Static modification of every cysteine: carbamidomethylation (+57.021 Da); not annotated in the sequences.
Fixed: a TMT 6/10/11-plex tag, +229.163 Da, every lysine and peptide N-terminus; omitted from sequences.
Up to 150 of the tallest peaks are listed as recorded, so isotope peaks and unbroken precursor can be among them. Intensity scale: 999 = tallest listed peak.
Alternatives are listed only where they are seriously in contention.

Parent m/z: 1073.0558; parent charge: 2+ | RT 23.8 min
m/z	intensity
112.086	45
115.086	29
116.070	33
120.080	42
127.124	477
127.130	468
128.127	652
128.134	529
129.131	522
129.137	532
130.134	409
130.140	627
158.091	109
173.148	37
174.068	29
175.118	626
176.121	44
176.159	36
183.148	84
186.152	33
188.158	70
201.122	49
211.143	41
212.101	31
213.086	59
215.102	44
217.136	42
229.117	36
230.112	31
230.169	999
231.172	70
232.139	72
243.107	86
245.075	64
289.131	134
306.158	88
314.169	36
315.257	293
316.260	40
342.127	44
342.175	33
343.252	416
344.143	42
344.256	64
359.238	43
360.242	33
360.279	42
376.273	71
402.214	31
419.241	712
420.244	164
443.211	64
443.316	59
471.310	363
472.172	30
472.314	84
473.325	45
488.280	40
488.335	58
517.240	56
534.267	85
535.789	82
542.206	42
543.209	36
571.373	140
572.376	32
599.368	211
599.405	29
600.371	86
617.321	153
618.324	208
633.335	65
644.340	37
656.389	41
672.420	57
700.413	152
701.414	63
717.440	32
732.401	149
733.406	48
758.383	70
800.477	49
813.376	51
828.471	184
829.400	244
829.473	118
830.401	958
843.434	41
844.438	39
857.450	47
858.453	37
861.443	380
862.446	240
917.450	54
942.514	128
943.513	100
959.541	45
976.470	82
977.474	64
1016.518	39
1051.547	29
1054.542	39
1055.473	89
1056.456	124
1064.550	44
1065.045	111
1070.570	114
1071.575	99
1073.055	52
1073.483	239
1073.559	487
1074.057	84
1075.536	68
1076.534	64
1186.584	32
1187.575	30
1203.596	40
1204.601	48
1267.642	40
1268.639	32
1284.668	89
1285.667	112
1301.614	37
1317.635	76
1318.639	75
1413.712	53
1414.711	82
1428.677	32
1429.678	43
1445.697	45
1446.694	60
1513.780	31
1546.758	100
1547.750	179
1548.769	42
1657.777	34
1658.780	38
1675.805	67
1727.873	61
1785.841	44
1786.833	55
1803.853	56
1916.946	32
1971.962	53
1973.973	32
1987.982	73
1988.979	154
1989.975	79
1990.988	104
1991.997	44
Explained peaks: 175.118: y1 | 306.158: y2 | 419.241: y3 | 534.267: y4 | 633.335: y5 | 732.401: y6 | 861.443: y7 | 976.470: y8 | 1075.536: y9 | 1203.596: y10 | 1317.635: y11 | 1445.697: y12 | 343.252: b1 | 471.310: b2 | 599.368: b3 | 700.413: b4 | 828.471: b5 | 942.514: b6 | 1070.570: b7 | 1284.668: b9 | 1413.712: b10 | 158.091: y1-NH3 | 289.131: y2-NH3 | 402.214: y3-NH3 | 517.240: y4-NH3 | 843.434: y7-H2O | 1428.677: y12-NH3 | 1657.777: y14-NH3 | 1785.841: y15-NH3 | 1267.642: b9-NH3 | 315.257: a1 | 443.316: a2 | 571.373: a3 | 672.420: a4 | 800.477: a5 | 1064.550: p-NH3^2 | 1073.055: p^2 | 201.122: int EV-CO | 212.101: int QT-H2O | 215.102: int VD | 229.117: int EV | 230.112: int QT | 243.107: int QN | 245.075: int DE | 314.169: int VVD | 342.175: int NQV | 344.143: int VDE | 443.211: int VDEV | 112.086: Imm-R-NH3 | 230.169: tag ion | 127.124: reporter | 127.130: reporter | 128.127: reporter | 128.134: reporter | 129.131: reporter | 129.137: reporter | 130.134: reporter | 130.140: reporter | 176.121: y1 iso1 | 231.172: tag ion iso1 | 316.260: a1 iso1 | 344.256: b1 iso1 | 420.244: y3 iso1 | 472.314: b2 iso1 | 572.376: a3 iso1 | 600.371: b3 iso1 | 701.414: b4 iso1 | 733.406: y6 iso1 | 829.473: b5 iso1 | 844.438: y7-H2O iso1 | 862.446: y7 iso1 | 943.513: b6 iso1 | 977.474: y8 iso1 | 1071.575: b7 iso1 | 1076.534: y9 iso1 | 1204.601: y10 iso1 | 1268.639: b9-NH3 iso1 | 1285.667: b9 iso1 | 1318.639: y11 iso1 | 1414.711: b10 iso1 | 1429.678: y12-NH3 iso1 | 1446.694: y12 iso1 | 1658.780: y14-NH3 iso1 | 1786.833: y15-NH3 iso1
Call: LQQTQNQVDEVVDIMR (confidence 0.99)
Mods: only the fixed ones; Calculated monoisotopic mass: 2144.1099 Da; Matched intensity: 70%; Neutral mass: 2144.097 Da

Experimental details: Digestion of the proteins employed trypsin. Fragment ions were generated by HCD.